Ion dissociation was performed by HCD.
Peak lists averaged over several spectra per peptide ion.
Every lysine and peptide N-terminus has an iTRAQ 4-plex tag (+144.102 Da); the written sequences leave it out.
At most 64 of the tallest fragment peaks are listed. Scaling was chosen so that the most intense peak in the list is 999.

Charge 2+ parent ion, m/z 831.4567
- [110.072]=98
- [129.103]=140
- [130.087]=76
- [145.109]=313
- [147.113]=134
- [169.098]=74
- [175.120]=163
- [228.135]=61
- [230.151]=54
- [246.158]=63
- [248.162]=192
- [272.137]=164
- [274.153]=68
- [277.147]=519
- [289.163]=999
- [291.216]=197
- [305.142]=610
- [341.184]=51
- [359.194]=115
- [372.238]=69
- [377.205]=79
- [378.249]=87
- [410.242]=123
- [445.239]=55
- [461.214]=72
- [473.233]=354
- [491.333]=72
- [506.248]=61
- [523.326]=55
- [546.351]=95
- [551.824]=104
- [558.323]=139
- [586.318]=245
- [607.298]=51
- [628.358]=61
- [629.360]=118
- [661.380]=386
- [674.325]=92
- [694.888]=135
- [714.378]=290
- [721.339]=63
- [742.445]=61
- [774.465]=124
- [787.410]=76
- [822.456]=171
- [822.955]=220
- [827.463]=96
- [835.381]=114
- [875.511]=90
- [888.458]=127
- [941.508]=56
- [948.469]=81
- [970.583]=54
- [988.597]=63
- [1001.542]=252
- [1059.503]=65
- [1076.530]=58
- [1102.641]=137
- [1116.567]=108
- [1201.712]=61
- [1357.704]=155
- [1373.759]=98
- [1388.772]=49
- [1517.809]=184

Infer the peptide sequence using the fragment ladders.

A precursor at m/z 831.4567 with charge 2+ means a neutral mass of 1660.899 Da.

Take water plus a proton (19.018) as the start and read the y series from the C-terminus:
y1 175.120: +156.102 = R
y2 289.163: +114.043 = N
y4 461.214: +172.051 = a gap, perhaps D + G
y6 674.325: +213.111 = a gap, perhaps G + R, or N + V
y7 787.410: +113.085 = L/I
y8 888.458: +101.048 = T
y9 1001.542: +113.084 = L/I
y10 1116.567: +115.025 = D
y11 1388.772: +272.205 = K(+144.10)
Step from the final y ion to the whole peptide (MH+): 273.13 = E with the terminal +144.10

b ions: N-terminus first, starting mass one proton (1.007):
b1 274.153: +273.146 = E with the terminal +144.10
b2 546.351: +272.198 = K(+144.10)
b3 661.380: +115.029 = D
b4 774.465: +113.085 = L/I
b5 875.511: +101.046 = T
b6 988.597: +113.086 = L/I
b7 1102.641: +114.044 = N
b8 1201.712: +99.071 = V
b10 1373.759: +172.047 = a gap, perhaps D + G
The whole peptide (MH+ - H2O) lies 270.14 above the last b ion, matching a gap, perhaps N + R

Putting the steps together: EKDLTLNV[172.047]NR. This is not a full sequence. Each L may be isoleucine.

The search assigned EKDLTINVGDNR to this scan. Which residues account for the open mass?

Gap 172.047 -> GD (172.048)
Peptide mass: 1660.899 Da (calculated).

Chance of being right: 0.99
Assigned peaks: 145.11 = cleaved tag, 175.12 = y1, 228.14 = int IN, 246.16 = a1, 272.14 = y2-NH3, 274.15 = b1, 289.16 = y2, 461.21 = y4, 546.35 = b2, 551.82 = b7^2, 661.38 = b3, 674.33 = y6, 694.89 = y11^2, 774.47 = b4, 787.41 = y7, 822.46 = p-H2O^2, 822.96 = p-NH3^2, 875.51 = b5, 888.46 = y8, 970.58 = b6-H2O, 988.60 = b6, 1001.54 = y9, 1102.64 = b7, 1116.57 = y10, 1201.71 = b8, 1373.76 = b10, 1388.77 = y11